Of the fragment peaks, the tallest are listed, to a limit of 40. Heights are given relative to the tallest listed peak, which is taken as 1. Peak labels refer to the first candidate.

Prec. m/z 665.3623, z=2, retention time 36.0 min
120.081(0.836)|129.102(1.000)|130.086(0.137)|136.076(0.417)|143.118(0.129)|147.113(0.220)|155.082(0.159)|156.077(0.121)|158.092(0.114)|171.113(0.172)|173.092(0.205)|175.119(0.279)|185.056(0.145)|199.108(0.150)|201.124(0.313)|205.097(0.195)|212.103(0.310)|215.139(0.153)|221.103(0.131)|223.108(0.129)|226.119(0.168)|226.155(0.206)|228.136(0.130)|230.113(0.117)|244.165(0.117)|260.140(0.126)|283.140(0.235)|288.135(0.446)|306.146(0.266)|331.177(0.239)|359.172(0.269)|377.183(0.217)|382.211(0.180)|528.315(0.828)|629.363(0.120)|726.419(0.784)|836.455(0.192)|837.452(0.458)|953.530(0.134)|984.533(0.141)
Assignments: y1 (147.113), y6 (528.315), y7 (629.363), y8 (726.419), b2 (205.097), b3 (306.146), b4 (377.183), y1-H2O (129.102), y1-NH3 (130.086), y9-NH3 (837.452), b3-H2O (288.135), b4-H2O (359.172), int. AV-CO (143.118), int. TA-H2O (155.082), int. AV (171.113), int. TA (173.092), int. PT (199.108), int. GTA-H2O (212.103), int. QP (226.119), int. VQ (228.136), int. GTA (230.113), int. PAGG (283.140), int. PAGGV (382.211), immonium F (120.081)
First choice: FGTAVQPTPAGGVK
Chance of being right: 99%
Molecular formula: C60H96N16O18
Precursor mass error: +0.9 ppm
Backbone bonds with an ion: 7 of 13
Observed mass: 1328.710 Da
Residues the ladder does not order: F1-G2, V5-Q6, P9-V13

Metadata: Experimental condition: material: conidial surface peptides (trypsin shaving); medium: potato dextrose agar. The digestion used trypsin. The peptides were measured on Q Exactive HF.